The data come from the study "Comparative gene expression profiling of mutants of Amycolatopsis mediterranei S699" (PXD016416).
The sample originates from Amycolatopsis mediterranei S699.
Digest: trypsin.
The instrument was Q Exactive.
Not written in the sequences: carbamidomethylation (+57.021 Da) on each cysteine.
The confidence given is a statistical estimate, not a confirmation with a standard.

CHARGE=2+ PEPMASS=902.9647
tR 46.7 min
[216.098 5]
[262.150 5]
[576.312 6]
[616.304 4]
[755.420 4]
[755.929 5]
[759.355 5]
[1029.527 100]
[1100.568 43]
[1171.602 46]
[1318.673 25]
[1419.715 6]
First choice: GTLNTFAAPEQVSQVSR [0.90]
Modifications: none; Elemental formula: C77H125N23O27; Precursor error: +1.8 ppm; Bond coverage: 7 of 16; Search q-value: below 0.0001; Precursor neutral mass: 1803.915 Da
Fragment annotation:
- internal NT, 216.098
- y2, 262.150
- y5, 576.312
- b6-H2O, 616.304
- y9, 1029.527
- y10, 1100.568
- y11, 1171.602
- y12, 1318.673
- y13, 1419.715